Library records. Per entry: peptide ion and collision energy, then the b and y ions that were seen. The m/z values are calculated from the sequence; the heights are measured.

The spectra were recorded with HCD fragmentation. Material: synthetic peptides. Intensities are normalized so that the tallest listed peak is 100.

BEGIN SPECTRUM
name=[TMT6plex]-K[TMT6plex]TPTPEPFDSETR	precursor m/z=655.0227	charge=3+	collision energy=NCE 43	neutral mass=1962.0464
* 175.119[49] = y1
* 276.167[100] = y2
* 294.218[23] = b1++
* 344.742[48] = b2++
* 393.268[2] = b3++
* 405.209[4] = y3
* 426.198[4] = y7++
* 443.792[44] = b4++
* 492.241[87] = y4
* 556.839[31] = b6++
* 587.428[21] = b1
* 605.366[4] = b7++
* 607.268[13] = y5
* 678.900[1] = b8++
* 688.476[9] = b2
* 736.414[5] = b9++
* 754.337[10] = y6
* 851.389[40] = y7
* 886.576[5] = b4
* 980.432[3] = y8
* 1077.485[16] = y9
* 1112.672[3] = b6
* 1178.532[1] = y10
* 1275.585[5] = y11
* 1376.633[1] = y12
END SPECTRUM

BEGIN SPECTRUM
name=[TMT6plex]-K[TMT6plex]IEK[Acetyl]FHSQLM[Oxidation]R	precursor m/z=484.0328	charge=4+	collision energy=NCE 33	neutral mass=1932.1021
* 175.119[30] = y1
* 294.218[10] = b1++
* 322.154[4] = y2
* 333.892[3] = b4+++
* 350.760[5] = b2++
* 394.198[13] = y6++
* 415.281[22] = b3++
* 428.601[55] = b6+++
* 435.238[14] = y3
* 457.611[56] = b7+++
* 500.334[90] = b4++
* 537.992[19] = b9+++
* 552.785[3] = y8++
* 563.297[14] = y4
* 573.868[100] = b5++
* 587.004[15] = b10+++
* 642.397[12] = b6++
* 650.329[38] = y5
* 685.913[3] = b7++
* 787.388[5] = y6
END SPECTRUM

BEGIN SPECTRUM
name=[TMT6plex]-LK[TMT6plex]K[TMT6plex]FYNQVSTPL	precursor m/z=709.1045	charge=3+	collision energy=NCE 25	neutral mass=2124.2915
* 229.155[100] = y2
* 330.202[10] = y3
* 684.455[2] = b5++
* 741.476[2] = b6++
* 805.505[6] = b7++
* 855.039[14] = b8++
* 898.556[20] = b9++
* 949.079[58] = b10++
END SPECTRUM

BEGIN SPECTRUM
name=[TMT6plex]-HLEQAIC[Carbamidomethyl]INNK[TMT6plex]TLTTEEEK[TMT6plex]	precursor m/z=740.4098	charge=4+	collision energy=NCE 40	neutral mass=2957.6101
* 240.660[2] = b2++
* 305.182[16] = b3++
* 367.229[30] = b1
* 369.211[100] = b4++
* 376.276[57] = y1
* 404.729[62] = b5++
* 461.271[3] = b6++
* 480.313[15] = b2
* 505.318[24] = y2
* 541.287[2] = b7++
* 609.356[42] = b3
* 634.361[28] = y3
* 737.414[29] = b4
* 763.404[13] = y4
* 768.948[4] = y9++
* 808.451[47] = b5
* 825.969[8] = y10++
* 864.451[15] = y5
* 882.991[16] = y11++
* 890.501[6] = b11++
* 921.536[21] = b6
* 939.533[9] = y12++
* 941.024[3] = b12++
* 965.499[20] = y6
* 997.567[3] = b13++
* 1019.548[11] = y13++
* 1078.583[5] = y7
* 1081.566[7] = b7
* 1179.631[5] = y8
END SPECTRUM

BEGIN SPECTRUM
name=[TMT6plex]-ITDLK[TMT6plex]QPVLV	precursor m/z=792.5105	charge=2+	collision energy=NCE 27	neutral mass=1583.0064
* 343.254[13] = b1
* 427.292[8] = y4
* 444.302[4] = b2
* 515.339[7] = b5++
* 555.350[3] = y5
* 559.329[28] = b3
* 579.368[41] = b6++
* 627.895[9] = b7++
* 672.413[4] = b4
* 677.429[91] = b8++
* 733.971[100] = b9++
* 912.608[3] = y6
* 1025.692[16] = y7
* 1029.671[5] = b5
* 1140.719[2] = y8
* 1157.729[9] = b6
* 1241.767[9] = y9
END SPECTRUM

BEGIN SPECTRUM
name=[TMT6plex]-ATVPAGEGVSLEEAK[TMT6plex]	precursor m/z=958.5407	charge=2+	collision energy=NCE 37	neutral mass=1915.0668
* 301.207[30] = b1
* 376.276[25] = y1
* 402.255[100] = b2
* 447.313[27] = y2
* 501.323[67] = b3
* 576.355[19] = y3
* 598.376[2] = b4
* 669.413[8] = b5
* 705.398[16] = y4
* 708.383[4] = y12++
* 726.435[4] = b6
* 818.482[10] = y5
* 855.477[7] = b7
* 905.514[24] = y6
* 912.499[7] = b8
* 1004.583[4] = y7
* 1011.567[5] = b9
* 1061.604[14] = y8
* 1098.599[4] = b10
* 1190.647[3] = y9
* 1211.683[2] = b11
* 1247.668[10] = y10
* 1318.705[6] = y11
* 1340.726[3] = b12
* 1415.758[43] = y12
* 1469.769[3] = b13
* 1514.826[3] = y13
* 1540.806[1] = b14
* 1615.874[2] = y14
END SPECTRUM

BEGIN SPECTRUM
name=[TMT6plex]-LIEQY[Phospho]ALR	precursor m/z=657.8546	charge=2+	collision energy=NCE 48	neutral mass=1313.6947
* 175.119[100] = y1
* 288.203[9] = y2
* 343.254[64] = b1
* 359.240[9] = y3
* 456.338[42] = b2
* 585.381[42] = b3
* 602.270[4] = y4
* 713.440[43] = b4
* 730.328[3] = y5
* 956.469[8] = b5
* 972.455[5] = y7
* 1027.506[2] = b6
END SPECTRUM

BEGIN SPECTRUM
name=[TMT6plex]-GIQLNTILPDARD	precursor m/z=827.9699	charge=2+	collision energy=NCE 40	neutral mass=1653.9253
* 287.192[27] = b1
* 290.146[4] = y2
* 361.183[100] = y3
* 400.276[22] = b2
* 476.210[2] = y4
* 528.334[33] = b3
* 573.263[9] = y5
* 641.418[12] = b4
* 686.347[4] = y6
* 755.461[17] = b5
* 799.431[2] = y7
* 856.509[18] = b6
* 900.479[2] = y8
* 969.593[8] = b7
* 1014.521[4] = y9
* 1082.677[4] = b8
* 1127.605[3] = y10
* 1255.664[2] = y11
* 1294.757[2] = b10
END SPECTRUM

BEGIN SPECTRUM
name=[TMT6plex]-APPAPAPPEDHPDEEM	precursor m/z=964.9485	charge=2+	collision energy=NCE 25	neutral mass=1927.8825
* 301.207[61] = b1
* 398.260[5] = b2
* 566.350[21] = b4
* 620.223[47] = y5
* 655.341[22] = b11++
* 663.403[1] = b5
* 703.867[2] = b12++
* 734.440[38] = b6
* 757.282[14] = y6
* 761.380[27] = b13++
* 766.322[1] = y14++
* 814.849[100] = y15++
* 825.902[27] = b14++
* 831.493[2] = b7
* 872.309[4] = y7
* 890.423[49] = b15++
* 1057.588[5] = b9
* 1098.404[2] = y9
* 1172.615[10] = b10
* 1195.457[22] = y10
* 1309.674[16] = b11
* 1363.547[7] = y12
* 1531.637[1] = y14
* 1628.690[8] = y15
END SPECTRUM

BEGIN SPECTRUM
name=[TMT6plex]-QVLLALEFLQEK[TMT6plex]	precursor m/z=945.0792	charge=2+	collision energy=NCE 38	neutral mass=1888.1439
* 358.229[100] = b1
* 376.276[53] = y1
* 457.297[77] = b2
* 505.318[28] = y2
* 570.381[84] = b3
* 633.377[32] = y3
* 683.465[60] = b4
* 746.461[20] = y4
* 754.502[55] = b5
* 867.586[23] = b6
* 893.529[25] = y5
* 996.629[31] = b7
* 1022.572[19] = y6
* 1135.656[18] = y7
* 1143.698[12] = b8
* 1206.693[23] = y8
* 1256.782[5] = b9
* 1319.777[12] = y9
* 1384.840[1] = b10
* 1432.861[10] = y10
* 1513.883[1] = b11
* 1531.930[5] = y11
END SPECTRUM

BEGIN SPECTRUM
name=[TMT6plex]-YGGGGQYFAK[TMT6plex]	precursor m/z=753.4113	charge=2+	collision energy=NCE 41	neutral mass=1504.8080
* 376.276[44] = y1
* 393.234[22] = b1
* 447.313[46] = y2
* 507.276[13] = b3
* 564.298[19] = b4
* 594.381[43] = y3
* 621.319[22] = b5
* 749.378[100] = b6
* 757.445[24] = y4
* 912.441[51] = b7
* 1059.510[32] = b8
* 1113.589[26] = y9
END SPECTRUM

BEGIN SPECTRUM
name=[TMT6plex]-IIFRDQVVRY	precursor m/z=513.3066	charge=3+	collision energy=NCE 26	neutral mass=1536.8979
* 182.081[43] = y1
* 338.182[12] = y2
* 343.254[17] = b1
* 380.258[24] = b4++
* 437.251[42] = y3
* 437.771[93] = b5++
* 456.338[66] = b2
* 501.800[36] = b6++
* 536.319[34] = y4
* 551.335[53] = b7++
* 598.333[48] = y9++
* 600.869[100] = b8++
* 603.407[29] = b3
* 664.378[73] = y5
* 779.405[50] = y6
END SPECTRUM

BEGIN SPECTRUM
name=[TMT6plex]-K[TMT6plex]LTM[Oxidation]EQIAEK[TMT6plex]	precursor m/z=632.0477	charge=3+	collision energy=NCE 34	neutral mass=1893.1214
* 294.218[7] = b1++
* 350.760[10] = b2++
* 376.276[35] = y1
* 401.284[22] = b3++
* 474.801[8] = b4++
* 505.318[36] = y2
* 539.323[20] = b5++
* 576.355[100] = y3
* 603.352[61] = b6++
* 659.894[26] = b7++
* 689.440[38] = y4
* 695.412[10] = b8++
* 700.512[3] = b2
* 759.934[3] = b9++
* 817.498[13] = y5
* 946.541[6] = y6
END SPECTRUM

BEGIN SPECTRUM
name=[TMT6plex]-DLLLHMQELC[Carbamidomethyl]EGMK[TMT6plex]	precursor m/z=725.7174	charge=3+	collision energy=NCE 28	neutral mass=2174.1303
* 376.276[26] = y1
* 411.258[63] = b5++
* 427.209[6] = y5++
* 458.281[4] = b2
* 476.778[28] = b6++
* 507.316[11] = y2
* 540.807[39] = b7++
* 564.338[52] = y3
* 571.365[11] = b3
* 605.329[100] = b8++
* 661.871[64] = b9++
* 677.822[6] = y9++
* 684.449[41] = b4
* 693.380[44] = y4
* 741.886[27] = b10++
* 746.351[10] = y10++
* 802.893[2] = y11++
* 806.407[31] = b11++
* 821.508[21] = b5
* 834.918[11] = b12++
* 853.411[66] = y5
* 900.438[5] = b13++
* 952.549[10] = b6
* 966.495[32] = y6
* 1095.538[19] = y7
* 1223.596[12] = y8
* 1354.637[8] = y9
END SPECTRUM